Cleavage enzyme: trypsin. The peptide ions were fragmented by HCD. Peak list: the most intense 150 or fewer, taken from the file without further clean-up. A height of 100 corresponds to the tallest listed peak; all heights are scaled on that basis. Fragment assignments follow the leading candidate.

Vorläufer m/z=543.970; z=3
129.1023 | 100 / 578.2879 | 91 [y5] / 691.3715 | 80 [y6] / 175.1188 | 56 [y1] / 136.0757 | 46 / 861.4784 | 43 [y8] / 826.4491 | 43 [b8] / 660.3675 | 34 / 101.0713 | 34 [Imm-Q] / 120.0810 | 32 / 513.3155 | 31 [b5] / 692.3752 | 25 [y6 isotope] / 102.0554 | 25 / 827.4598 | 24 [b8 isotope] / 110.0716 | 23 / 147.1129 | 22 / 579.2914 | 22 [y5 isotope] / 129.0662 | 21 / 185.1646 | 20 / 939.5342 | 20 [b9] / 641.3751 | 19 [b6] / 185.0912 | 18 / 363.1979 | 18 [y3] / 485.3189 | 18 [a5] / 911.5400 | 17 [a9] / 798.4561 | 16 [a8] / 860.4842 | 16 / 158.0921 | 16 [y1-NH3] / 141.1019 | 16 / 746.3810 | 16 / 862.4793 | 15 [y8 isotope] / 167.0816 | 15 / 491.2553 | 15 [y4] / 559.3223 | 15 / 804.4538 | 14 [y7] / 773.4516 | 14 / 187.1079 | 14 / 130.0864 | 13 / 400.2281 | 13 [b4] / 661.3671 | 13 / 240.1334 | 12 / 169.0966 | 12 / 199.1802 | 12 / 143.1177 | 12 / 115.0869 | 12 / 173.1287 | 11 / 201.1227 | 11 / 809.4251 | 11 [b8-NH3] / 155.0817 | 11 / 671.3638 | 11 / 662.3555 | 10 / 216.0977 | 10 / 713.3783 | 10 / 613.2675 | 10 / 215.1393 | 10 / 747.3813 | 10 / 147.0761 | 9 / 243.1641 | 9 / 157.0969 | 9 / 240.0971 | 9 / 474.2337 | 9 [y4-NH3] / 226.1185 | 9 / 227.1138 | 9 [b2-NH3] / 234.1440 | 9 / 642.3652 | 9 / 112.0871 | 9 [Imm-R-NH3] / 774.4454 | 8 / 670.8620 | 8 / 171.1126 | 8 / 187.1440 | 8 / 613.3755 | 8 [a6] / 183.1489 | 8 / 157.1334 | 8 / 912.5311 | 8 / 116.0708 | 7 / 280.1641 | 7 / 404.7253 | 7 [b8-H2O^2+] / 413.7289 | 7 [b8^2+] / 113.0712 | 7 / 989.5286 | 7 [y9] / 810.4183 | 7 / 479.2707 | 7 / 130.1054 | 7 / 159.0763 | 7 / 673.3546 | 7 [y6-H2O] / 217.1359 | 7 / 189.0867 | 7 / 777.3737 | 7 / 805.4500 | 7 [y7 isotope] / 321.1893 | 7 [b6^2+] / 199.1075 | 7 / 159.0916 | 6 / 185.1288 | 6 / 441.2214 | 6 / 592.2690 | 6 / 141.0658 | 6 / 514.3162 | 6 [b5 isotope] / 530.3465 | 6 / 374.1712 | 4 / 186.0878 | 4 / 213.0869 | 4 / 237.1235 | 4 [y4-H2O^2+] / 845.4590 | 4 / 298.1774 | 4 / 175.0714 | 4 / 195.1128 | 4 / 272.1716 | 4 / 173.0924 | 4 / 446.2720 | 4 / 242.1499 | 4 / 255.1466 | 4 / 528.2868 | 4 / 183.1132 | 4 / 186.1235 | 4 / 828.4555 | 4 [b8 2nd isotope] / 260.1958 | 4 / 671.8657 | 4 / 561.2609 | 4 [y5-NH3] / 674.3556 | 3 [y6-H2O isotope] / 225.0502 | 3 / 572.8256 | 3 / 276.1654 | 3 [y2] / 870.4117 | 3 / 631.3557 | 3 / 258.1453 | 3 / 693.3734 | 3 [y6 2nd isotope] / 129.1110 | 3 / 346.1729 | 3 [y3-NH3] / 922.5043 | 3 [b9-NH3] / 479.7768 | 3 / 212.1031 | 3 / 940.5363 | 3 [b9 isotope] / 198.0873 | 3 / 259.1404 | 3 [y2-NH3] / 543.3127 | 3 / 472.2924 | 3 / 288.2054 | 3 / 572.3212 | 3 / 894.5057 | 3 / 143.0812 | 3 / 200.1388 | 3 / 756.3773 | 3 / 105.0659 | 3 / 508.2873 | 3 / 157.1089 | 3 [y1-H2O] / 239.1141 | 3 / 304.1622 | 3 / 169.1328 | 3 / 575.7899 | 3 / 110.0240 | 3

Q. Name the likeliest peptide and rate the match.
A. {"SRVGIQQGLLSQSTR": "90%"}

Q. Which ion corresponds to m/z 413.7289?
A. Assignment for m/z 413.7289: b8^2+, i.e. the first 8 residues (SRVGIQQG), charge 2+.

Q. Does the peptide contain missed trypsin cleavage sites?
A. 1 missed: after R2.